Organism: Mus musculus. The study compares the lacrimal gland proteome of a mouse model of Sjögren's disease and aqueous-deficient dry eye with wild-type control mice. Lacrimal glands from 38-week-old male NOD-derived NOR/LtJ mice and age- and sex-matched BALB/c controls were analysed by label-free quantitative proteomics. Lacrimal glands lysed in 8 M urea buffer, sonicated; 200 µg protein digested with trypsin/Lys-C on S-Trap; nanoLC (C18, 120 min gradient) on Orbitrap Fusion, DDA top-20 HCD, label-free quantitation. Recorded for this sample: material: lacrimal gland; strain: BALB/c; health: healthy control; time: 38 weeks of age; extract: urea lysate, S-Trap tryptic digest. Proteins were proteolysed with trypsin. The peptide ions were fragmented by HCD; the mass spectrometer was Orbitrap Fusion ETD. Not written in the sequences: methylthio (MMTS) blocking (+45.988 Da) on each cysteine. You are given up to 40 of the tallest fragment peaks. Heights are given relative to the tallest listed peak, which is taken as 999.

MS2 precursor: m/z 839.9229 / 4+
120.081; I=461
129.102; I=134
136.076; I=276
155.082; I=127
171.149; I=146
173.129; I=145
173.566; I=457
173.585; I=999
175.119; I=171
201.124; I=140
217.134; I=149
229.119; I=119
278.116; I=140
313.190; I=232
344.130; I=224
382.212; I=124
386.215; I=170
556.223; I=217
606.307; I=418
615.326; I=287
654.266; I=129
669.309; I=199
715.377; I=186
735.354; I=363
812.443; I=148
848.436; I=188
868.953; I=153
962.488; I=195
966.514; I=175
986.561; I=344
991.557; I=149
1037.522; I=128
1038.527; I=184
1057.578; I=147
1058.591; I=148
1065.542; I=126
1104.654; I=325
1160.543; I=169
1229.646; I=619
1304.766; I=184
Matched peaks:
175.12 y1 +R
386.22 y3 +PN
606.31 y5 +GY
735.35 y6 +E
848.44 y7 +L
962.49 y8 +N
1229.65 y11 +PGL
615.33 y11^2
313.19 b3 +VVN
171.15 a2
344.13 int PMD
382.21 int PGLN
654.27 int PMDYF
120.08 immonium F
136.08 immonium Y
What it could be:
1) VVNVTGGVSFLNSVTPMDYFPGLNLEGYPNR, 0.90
Modifications: none | Chemical formula: C152H230N38O46S | Theoretical neutral mass: 3355.6547 Da | Precursor mass error: +2.3 ppm | Bond coverage: 8 of 30 | Protein: Alpha-aminoadipic semialdehyde synthase, mitochondrial (Aass, Q99K67) | Position in protein: 673-703 | Species: Mus musculus | Order not shown by the fragments: V1-N3, V4-F20, P21-L23, G27-Y28, P29-N30